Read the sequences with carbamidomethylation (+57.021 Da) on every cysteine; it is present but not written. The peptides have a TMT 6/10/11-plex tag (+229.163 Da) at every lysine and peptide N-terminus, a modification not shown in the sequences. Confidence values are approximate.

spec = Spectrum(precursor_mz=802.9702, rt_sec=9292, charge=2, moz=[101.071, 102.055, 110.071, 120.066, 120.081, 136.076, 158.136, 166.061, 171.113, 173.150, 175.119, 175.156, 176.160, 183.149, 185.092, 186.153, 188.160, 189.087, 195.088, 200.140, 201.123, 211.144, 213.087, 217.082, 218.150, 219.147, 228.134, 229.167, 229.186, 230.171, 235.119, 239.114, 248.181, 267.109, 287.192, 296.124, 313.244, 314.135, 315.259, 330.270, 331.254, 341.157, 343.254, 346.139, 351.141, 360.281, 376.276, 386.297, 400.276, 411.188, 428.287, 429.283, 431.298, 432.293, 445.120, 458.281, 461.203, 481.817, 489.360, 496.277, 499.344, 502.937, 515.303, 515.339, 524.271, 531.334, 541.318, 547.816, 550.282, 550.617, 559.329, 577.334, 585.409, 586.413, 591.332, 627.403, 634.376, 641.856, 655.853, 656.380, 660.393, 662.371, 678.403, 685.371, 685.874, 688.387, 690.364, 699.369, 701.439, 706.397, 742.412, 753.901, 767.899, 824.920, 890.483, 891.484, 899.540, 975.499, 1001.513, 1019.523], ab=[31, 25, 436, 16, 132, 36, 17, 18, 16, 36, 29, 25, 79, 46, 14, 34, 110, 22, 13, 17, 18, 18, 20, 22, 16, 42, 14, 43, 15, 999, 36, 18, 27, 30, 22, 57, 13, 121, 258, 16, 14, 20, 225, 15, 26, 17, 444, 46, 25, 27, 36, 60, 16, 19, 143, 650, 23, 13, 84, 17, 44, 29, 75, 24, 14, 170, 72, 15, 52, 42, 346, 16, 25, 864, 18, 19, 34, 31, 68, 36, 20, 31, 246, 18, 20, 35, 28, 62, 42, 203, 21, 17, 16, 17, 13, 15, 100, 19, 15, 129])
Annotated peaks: y1 +K 376.276, y2 +I 489.360, y3 +P 586.413, y4 +D 701.439, y6 +PT 899.540, b1 +I 343.254, b2 +D 458.281, b3 +T 559.329, b4 +F 706.397, b7 +PTD 1019.523, b3-H2O 541.318, b4-H2O 688.387, b7-H2O 1001.513, a1 315.259, a3 531.334, a4 678.403, internal PI-CO 183.149, internal DP-CO 185.092, internal DT-CO 189.087, internal PI 211.144, internal DP 213.087, internal DT 217.082, internal PTD-H2O 296.124, internal PTD 314.135, internal PTDP 411.188, internal DTFP 461.203, internal PTDPI 524.271, immonium F 120.081, intact tag 230.171
Candidate peptides: {"IDTFPTDPIK": 0.99}
Modified residues: only the fixed ones | Elemental formula: C69[13C]8H123N13[15N]2O21 | Precursor mass error: +2.0 ppm | Explained intensity: 68% | Protein match: Prostatic acid phosphatase (ACP3, P15309) | Species: Homo sapiens | Measured neutral mass: 1603.926 Da | Stretches of unproven order: P5-T6

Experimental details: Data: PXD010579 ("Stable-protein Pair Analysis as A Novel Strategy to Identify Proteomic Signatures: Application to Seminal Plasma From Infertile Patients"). Sample from Homo sapiens. Sample details: material: seminal plasma. The peptides come from proteins digested with trypsin. Mass spectrometer: LTQ Orbitrap Velos. Fragmentation method: HCD.